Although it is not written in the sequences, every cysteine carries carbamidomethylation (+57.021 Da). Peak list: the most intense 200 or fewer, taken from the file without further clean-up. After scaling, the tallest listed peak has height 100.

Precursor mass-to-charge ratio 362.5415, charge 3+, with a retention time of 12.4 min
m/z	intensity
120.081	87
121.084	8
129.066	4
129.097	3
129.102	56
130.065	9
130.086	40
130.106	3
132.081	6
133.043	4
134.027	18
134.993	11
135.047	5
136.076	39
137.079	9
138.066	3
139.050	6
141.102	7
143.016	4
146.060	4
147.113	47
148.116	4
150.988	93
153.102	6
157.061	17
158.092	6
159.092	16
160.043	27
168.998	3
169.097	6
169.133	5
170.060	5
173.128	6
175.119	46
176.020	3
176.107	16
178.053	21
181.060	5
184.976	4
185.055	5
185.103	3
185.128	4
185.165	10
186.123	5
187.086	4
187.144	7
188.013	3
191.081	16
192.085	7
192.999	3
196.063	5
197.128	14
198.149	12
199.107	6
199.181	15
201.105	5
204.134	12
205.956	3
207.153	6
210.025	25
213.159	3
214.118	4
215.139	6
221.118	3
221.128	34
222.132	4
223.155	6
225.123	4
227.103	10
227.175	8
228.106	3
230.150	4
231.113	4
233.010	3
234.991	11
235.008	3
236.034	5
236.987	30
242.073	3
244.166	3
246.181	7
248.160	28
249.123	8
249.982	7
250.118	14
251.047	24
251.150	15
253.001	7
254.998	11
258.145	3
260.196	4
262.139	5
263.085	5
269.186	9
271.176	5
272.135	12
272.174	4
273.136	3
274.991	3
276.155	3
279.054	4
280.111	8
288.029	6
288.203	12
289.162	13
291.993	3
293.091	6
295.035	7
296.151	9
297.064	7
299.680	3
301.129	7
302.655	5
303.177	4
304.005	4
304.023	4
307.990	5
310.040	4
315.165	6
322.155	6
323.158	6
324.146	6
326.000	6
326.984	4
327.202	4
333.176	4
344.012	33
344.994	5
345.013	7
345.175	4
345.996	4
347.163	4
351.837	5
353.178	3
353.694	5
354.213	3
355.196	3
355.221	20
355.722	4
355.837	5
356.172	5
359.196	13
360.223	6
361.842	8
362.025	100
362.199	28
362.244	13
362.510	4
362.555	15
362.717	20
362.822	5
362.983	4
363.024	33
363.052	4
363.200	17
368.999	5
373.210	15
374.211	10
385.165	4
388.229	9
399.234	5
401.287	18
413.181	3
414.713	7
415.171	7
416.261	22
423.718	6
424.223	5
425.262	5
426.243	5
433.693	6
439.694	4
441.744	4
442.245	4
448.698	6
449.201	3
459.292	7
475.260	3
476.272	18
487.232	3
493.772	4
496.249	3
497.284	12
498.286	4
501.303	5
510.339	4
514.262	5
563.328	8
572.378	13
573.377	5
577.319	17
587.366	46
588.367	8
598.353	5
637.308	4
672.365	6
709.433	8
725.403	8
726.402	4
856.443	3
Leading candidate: VNYHLVNVK
Match confidence: 0.90
PTMs: none | Molecular formula: C50H80N14O13 | Cleavages seen: 8 of 8 | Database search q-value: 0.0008 | Protein match: Methylenetetrahydrofolate reductase (NADPH) (MTHFR, P42898) | Position in protein: 536-544 | Precursor neutral mass: 1084.603 Da | Order not fixed by the main ion series: none
Fragment annotation: y1-H2O 129.102, y1-NH3 130.086, y1-H2O isotope 130.106, imm(Y) 136.076, imm(Y) isotope 137.079, y1 147.113, y1 isotope 148.116, a2 186.123, b2 214.118, y4²⁺ 230.150, y2 246.181, y6²⁺ 355.221, y6²⁺ isotope 355.722, y3 360.223, y4 459.292, y8²⁺ 493.772, y5 572.378, y5 isotope 573.377, y6 709.433

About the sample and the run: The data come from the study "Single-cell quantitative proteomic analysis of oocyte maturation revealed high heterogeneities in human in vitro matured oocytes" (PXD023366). Sample source (organism): Homo sapiens. Single-cell label-free proteomics compared human oocytes at the germinal vesicle (immature) stage with metaphase II oocytes matured in vitro or in vivo, to describe protein changes during maturation and heterogeneity of in vitro matured oocytes. Several oocytes were often taken from the same donor. Experimental condition: material: oocyte (single cell); time: metaphase II; treatment: in vitro maturation. Proteins were subjected to digestion with trypsin. For these measurements the instrument was Q Exactive HF and fragmentation was done by HCD.